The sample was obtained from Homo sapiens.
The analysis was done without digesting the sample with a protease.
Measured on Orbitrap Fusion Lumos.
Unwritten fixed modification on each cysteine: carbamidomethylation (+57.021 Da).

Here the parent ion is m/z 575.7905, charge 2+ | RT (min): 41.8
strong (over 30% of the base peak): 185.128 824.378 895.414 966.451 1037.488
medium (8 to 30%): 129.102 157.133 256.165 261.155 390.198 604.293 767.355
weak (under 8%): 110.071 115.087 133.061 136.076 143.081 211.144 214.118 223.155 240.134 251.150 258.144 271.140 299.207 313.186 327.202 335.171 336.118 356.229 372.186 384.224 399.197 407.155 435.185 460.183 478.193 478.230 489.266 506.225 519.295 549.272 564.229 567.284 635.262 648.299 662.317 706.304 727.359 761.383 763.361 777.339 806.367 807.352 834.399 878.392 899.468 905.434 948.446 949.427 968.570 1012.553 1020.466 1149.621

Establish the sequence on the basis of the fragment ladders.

With m/z 575.7905 and charge 2+, the precursor has a neutral mass of 1149.566 Da.

y series, read from the C-terminus, beginning at water plus a proton (19.018):
y1 133.061: +114.043 = N
y2 261.155: +128.094 = K
y3 390.198: +129.043 = E
y4 489.266: +99.068 = V
y5 604.293: +115.027 = D
y6 767.355: +163.062 = Y
y7 824.378: +57.023 = G
y8 895.414: +71.036 = A
y9 966.451: +71.037 = A
y10 1037.488: +71.037 = A
Last y ion to MH+: 113.09 = L/I

Start at 1.007 (a proton) and follow the b series from the N-terminus:
b2 185.128: +184.121 = possibly A + L/I
b3 256.165: +71.037 = A
b4 327.202: +71.037 = A
b5 384.224: +57.022 = G
b7 662.317: +278.093 = possibly D + Y, or F + M, or M + M(+15.99)
b8 761.383: +99.066 = V
From the last b ion up to MH+ less water: 371.18 = a gap that this step does not resolve

The matching peptide is LAAAGYDVEKN; 1149.567 Da is its calculated mass. Telling L from I takes more than these masses.

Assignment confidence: confident
Ion assignments: 115.09 internal-AA-28 | 133.06 y1 | 136.08 imm. Y | 143.08 internal-AA | 157.13 a2 | 185.13 b2 | 214.12 internal-AAA | 240.13 internal-EK-18 | 256.17 b3 | 258.14 internal-EK | 261.16 y2 | 271.14 internal-AAAG | 299.21 a4 | 327.20 b4 | 336.12 internal-GYD | 356.23 a5 | 372.19 y3-18 | 384.22 b5 | 390.20 y3 | 407.16 internal-AGYD | 435.19 internal-GYDV | 489.27 y4 | 604.29 y5 | 662.32 b7 | 761.38 b8 | 767.36 y6 | 806.37 y7-18 | 807.35 y7-17 | 824.38 y7 | 878.39 y8-17 | 895.41 y8 | 948.45 y9-18 | 949.43 y9-17 | 966.45 y9 | 1020.47 y10-17 | 1037.49 y10